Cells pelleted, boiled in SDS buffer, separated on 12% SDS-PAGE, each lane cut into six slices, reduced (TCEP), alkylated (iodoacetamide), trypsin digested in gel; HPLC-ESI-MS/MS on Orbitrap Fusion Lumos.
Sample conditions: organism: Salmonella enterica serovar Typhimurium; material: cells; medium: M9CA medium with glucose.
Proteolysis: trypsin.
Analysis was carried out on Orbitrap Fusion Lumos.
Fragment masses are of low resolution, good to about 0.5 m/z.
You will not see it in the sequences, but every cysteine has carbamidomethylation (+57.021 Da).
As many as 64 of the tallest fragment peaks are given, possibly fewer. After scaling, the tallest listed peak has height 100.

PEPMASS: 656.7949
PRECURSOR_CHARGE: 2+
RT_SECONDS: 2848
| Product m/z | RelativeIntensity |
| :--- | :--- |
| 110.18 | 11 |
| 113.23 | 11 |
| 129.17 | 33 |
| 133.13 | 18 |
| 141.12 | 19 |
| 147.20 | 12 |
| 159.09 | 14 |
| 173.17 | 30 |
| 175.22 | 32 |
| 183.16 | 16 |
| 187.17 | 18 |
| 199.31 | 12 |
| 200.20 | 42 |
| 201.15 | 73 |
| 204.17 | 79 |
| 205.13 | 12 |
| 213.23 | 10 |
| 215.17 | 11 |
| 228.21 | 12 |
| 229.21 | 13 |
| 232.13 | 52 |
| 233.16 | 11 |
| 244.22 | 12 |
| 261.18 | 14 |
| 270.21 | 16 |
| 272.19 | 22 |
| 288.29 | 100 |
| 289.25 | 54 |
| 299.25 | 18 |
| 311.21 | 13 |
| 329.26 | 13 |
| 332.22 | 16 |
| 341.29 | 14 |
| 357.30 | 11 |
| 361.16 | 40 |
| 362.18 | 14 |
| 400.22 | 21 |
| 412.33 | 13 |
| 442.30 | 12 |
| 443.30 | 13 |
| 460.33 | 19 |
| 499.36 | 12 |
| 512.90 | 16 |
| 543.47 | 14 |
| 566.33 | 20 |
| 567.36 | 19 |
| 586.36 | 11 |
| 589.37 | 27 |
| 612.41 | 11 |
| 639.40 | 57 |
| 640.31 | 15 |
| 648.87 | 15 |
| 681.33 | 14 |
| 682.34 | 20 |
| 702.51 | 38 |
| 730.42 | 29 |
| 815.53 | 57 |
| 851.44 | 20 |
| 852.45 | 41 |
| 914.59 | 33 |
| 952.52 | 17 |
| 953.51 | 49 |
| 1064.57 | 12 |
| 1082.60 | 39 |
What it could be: {"CAETGIDYDIR": "confident"}
Monoisotopic mass: 1311.5765 Da; Bonds covered: 7 of 10; Precursor neutral mass: 1311.575 Da; Order not fixed by the main ion series: C1-A2, G5-I6, Y8-D9
Peak annotations: {"175.22": "y1", "288.29": "y2", "566.33": "y4", "681.33": "y5", "341.29": "y5²⁺", "851.44": "y7", "952.52": "y8", "232.13": "b2", "361.16": "b3", "270.21": "y2-H2O", "1064.57": "y9-NH3", "133.13": "a1", "204.17": "a2", "362.18": "b3 13C"}